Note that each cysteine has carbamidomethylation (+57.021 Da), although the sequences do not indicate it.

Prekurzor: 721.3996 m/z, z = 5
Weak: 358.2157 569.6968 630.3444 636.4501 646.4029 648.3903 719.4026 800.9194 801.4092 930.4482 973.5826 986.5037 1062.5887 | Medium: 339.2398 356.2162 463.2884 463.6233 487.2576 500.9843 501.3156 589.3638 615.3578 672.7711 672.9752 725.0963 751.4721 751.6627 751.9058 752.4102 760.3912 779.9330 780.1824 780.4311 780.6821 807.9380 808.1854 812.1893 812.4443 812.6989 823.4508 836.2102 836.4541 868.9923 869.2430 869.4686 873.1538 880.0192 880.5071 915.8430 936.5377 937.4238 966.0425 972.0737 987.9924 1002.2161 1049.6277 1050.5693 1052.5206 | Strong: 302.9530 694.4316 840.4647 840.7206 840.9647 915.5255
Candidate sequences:
1) MILEIMQKEADETKLAEEIPLKILAHNGLVGR (prob. 90%)
PTMs: none | Formula: C159H272N42O48S2 | Calculated mass: 3601.9576 Da | Error: +1.1 ppm | Explained intensity: 30% | Bond coverage: 14 of 31 | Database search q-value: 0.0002 | Protein: Insulin-like growth factor 2 mRNA-binding protein 2 (IGF2BP2, Q9Y6M1) | Position in protein: 257-288 | Organism: Homo sapiens | Measured neutral mass: 3601.962 Da | Order taken from the database: M1-L3, I5-K14, P20-L21, G28-R32
Fragment ions: 501.3156: y5 | 615.3578: y6 | 752.4102: y7 | 823.4508: y8 | 936.5377: y9 | 1049.6277: y10 | 589.3638: y11^2 | 694.4316: y13^2 | 463.2884: y13^3 | 500.9843: y14^3 | 880.0192: y16^2 | 915.5255: y17^2 | 972.0737: y18^2 | 648.3903: y18^3 | 358.2157: b3 | 487.2576: b4 | 339.2398: int PLK | 356.2162: int ILE | 463.6233: y13^3 isotope

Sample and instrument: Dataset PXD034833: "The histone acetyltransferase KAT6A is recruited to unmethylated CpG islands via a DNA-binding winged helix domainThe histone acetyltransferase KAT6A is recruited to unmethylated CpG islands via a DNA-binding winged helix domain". The sample derives from Homo sapiens. The sample: strain: HEK293; material: cells; extract: FLAG immunoprecipitation. The protein sample was treated with trypsin for digestion. Mass spectrometer Q Exactive HF, fragmentation HCD.